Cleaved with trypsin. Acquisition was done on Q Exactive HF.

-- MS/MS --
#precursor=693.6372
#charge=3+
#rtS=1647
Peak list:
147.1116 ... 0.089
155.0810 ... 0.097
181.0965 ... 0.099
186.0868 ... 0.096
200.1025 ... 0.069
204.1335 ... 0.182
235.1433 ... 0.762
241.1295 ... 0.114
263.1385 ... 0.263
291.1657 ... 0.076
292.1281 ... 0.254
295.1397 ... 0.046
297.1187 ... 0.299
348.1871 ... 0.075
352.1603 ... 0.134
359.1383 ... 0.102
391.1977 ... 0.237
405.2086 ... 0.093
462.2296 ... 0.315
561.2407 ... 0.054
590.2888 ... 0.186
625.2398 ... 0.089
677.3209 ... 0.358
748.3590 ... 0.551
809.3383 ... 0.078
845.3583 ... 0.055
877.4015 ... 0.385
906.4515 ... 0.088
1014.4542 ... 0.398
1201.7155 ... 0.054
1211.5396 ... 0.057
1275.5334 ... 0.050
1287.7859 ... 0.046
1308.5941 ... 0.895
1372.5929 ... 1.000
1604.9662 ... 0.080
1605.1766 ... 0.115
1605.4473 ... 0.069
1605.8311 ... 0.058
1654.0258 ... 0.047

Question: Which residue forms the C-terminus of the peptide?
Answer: The residue is lysine (K).

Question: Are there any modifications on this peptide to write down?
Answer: Yes - oxidation on M11.

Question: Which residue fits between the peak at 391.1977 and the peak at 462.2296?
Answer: The residue mass of alanine (A) is 71.0371, which matches the gap of 71.0319.

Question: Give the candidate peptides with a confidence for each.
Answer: VYQAGGMPGGM(+15.99)HEASGAGGGSGK
P(correct): 98%
Alternative assignments: none

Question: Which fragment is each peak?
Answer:
147.1116	y1
155.0810	int(PG)
186.0868	int(AGG)
200.1025	int(QA)
204.1335	y2
235.1433	a2
263.1385	b2
291.1657	y3
292.1281	int(YQ)
348.1871	y4
359.1383	int(PGGM(+15.99))
391.1977	b3
405.2086	y5
462.2296	b4
590.2888	y8
625.2398	int(PGGM(+15.99)HE)
677.3209	y9
748.3590	y10
809.3383	b17 2+
877.4015	y11
1014.4542	y12
1211.5396	y15-CH4SO
1275.5334	y15
1308.5941	y16-CH4SO
1372.5929	y16

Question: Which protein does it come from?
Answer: Heat shock 70 kDa protein homolog (P08418), residues 607 to 629 (not unique: other genes encoding it, 3).

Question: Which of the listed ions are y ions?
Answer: y1, y2, y3, y4, y5, y8, y9, y10, y11, y12, y15 and y16.

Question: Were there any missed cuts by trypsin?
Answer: Count: 0.

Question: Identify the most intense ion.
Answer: The ion y16 gives the peak at m/z 1372.5929; it corresponds to the last 16 residues (PGGMHEASGAGGGSGK), charge 1+.